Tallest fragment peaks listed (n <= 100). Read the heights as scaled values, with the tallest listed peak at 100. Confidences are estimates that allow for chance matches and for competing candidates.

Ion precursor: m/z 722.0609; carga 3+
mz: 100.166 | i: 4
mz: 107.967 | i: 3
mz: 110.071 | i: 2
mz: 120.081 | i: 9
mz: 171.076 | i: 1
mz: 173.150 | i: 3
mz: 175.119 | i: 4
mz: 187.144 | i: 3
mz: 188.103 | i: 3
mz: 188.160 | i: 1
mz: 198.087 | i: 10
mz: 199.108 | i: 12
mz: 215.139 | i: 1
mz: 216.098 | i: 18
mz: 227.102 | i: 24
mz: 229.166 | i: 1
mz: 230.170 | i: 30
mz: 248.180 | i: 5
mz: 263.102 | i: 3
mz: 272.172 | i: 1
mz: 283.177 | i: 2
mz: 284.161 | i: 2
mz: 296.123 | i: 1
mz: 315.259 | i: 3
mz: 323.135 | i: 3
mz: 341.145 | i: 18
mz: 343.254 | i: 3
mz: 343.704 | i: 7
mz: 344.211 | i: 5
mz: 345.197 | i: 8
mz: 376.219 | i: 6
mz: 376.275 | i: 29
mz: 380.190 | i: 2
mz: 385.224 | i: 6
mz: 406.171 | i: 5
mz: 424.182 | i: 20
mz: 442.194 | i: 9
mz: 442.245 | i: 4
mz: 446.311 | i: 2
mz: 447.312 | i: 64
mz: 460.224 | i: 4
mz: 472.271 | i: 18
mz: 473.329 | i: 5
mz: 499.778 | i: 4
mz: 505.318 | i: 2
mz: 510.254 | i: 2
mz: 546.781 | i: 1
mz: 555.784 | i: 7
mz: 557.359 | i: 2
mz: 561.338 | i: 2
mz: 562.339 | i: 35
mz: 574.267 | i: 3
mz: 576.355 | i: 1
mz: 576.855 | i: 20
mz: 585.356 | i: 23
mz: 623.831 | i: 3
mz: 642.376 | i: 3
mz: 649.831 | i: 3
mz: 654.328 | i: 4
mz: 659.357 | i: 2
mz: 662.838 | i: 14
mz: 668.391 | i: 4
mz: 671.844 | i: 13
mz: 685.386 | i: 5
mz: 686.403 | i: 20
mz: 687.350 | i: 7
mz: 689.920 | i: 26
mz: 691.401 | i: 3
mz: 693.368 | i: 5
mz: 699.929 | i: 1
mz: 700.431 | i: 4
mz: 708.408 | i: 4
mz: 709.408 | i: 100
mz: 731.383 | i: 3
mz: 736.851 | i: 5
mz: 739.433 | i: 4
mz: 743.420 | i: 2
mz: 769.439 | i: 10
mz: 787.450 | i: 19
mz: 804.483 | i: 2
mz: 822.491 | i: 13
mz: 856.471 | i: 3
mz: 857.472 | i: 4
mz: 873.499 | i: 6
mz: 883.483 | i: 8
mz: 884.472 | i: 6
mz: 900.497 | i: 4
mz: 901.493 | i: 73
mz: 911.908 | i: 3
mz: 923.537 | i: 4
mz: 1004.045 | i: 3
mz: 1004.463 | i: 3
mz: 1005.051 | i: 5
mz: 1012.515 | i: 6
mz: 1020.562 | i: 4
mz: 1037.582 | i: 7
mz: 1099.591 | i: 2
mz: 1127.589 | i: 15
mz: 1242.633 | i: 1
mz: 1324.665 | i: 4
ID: [+229.1629]-NQLTTNPENTIFDAK[+229.1629]
Match confidence: very high, 99%
Modifications: a TMT 6/10/11-plex tag on the N-terminus and a TMT 6/10/11-plex tag on K15; Chemical formula: C89[13C]8H156N22[15N]2O31; Calculated monoisotopic mass: 2163.1577 Da; Precursor error: +1.4 ppm; Explained intensity: 68%; Backbone bonds with an ion: 13 of 14; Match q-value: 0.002; Order not shown by the fragments: P7-E8
Fragment assignments:
m/z 120.081: imm F
m/z 187.144: int LT-28
m/z 188.103: int TN-28
m/z 198.087: int TN-18
m/z 199.108: int PE-28
m/z 215.139: int LT
m/z 216.098: int TN
m/z 227.102: int PE
m/z 230.170: tag ion
m/z 263.102: int FD
m/z 323.135: int NPE-18
m/z 341.145: int NPE
m/z 344.211: b1
m/z 376.275: y1
m/z 442.194: int TNPE
m/z 447.312: y2
m/z 472.271: b2
m/z 557.359: a3
m/z 562.339: y3
m/z 585.356: b3
m/z 623.831: y9-17(2+)
m/z 668.391: b4-18
m/z 686.403: b4
m/z 691.401: y4-18
m/z 709.408: y4
m/z 769.439: b5-18
m/z 787.450: b5
m/z 804.483: y5-18
m/z 822.491: y5
m/z 873.499: a6
m/z 883.483: b6-18
m/z 884.472: b6-17
m/z 901.493: b6
m/z 923.537: y6
m/z 1020.562: y7-17
m/z 1037.582: y7
m/z 1099.591: a8
m/z 1127.589: b8
m/z 1324.665: b10-18

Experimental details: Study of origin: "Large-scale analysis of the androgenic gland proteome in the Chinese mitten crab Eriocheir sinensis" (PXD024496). Material from Eriocheir sinensis was analysed. Recorded for this sample: material: androgenic gland. Proteolysis: trypsin. The instrument was Q Exactive HF, and the fragmentation method was HCD.